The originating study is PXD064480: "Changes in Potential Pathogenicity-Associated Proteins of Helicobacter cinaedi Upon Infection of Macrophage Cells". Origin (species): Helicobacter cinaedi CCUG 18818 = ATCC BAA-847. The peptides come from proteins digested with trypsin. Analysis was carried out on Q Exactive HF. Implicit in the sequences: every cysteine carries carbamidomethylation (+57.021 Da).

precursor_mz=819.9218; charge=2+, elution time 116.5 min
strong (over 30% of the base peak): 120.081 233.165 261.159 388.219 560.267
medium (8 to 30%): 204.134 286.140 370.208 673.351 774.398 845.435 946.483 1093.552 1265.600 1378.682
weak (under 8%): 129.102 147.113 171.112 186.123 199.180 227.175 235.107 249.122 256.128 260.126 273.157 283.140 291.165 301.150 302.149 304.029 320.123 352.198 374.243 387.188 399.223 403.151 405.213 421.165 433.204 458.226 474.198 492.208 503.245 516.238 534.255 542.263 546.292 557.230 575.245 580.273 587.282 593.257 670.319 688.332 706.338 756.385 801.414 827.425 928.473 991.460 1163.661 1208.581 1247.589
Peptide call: FLIGDFTATIGDPSGK, 99%
Modifications: none; Elemental formula: C75H115N17O24; Precursor error: -0.6 ppm; Backbone bonds with an ion: 14 of 15; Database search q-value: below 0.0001; Taxon: Helicobacter cinaedi; Measured neutral mass: 1637.829 Da
Fragment annotation:
mz,ion
120.08,imm. F
129.10,y1-H2O
147.11,y1
171.11,internal IG
186.12,y2-H2O
199.18,internal LI-CO
204.13,y2
227.18,internal LI
233.17,a2
249.12,internal FT
261.16,b2
273.16,y3-H2O
286.14,internal IGD
291.17,y3
320.12,internal GDF
370.21,y4-H2O
374.24,b3
387.19,internal TIGD
388.22,y4
399.22,internal LIGD
503.25,y5
546.29,b5
560.27,y6
673.35,y7
756.39,y8-H2O
774.40,y8
827.43,y9-H2O
845.44,y9
928.47,y10-H2O
946.48,y10
1093.55,y11
1208.58,y12
1247.59,y13-H2O
1265.60,y13
1378.68,y14